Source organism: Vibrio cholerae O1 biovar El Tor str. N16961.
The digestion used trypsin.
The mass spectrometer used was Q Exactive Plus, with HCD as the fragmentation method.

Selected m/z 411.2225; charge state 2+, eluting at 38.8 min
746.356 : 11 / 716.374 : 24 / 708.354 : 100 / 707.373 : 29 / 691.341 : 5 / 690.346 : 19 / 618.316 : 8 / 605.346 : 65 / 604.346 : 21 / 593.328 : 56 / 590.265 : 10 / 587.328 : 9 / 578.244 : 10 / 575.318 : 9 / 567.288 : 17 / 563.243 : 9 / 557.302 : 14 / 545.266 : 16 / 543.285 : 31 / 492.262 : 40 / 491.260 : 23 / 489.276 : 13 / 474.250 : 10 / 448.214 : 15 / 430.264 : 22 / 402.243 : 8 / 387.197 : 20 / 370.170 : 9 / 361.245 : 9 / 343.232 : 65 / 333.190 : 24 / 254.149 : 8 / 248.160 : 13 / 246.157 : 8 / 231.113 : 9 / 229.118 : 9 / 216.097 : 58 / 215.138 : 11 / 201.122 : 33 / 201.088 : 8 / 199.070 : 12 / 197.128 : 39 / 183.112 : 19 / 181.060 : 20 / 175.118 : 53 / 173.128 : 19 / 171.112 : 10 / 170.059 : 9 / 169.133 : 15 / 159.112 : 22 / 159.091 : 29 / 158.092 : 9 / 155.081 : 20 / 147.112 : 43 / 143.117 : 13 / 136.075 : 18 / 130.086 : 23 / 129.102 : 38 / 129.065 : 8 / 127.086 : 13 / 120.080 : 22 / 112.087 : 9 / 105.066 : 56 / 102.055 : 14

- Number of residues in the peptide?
  Length: 7 residues.

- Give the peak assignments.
  129.102 y1-18, 130.086 y1-17, 136.075 imm. Y, 147.112 y1, 201.122 a2, 229.118 b2, 343.232 y3, 430.264 y4, 575.318 y5-18, 593.328 y5, 690.346 y6-18, 708.354 y6

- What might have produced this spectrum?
  IDYSPVK (confidence 0.98)

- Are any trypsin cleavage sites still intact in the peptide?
  No missed cleavages.

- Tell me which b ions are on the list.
  b2.

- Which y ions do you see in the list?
  y1, y3, y4, y5 and y6.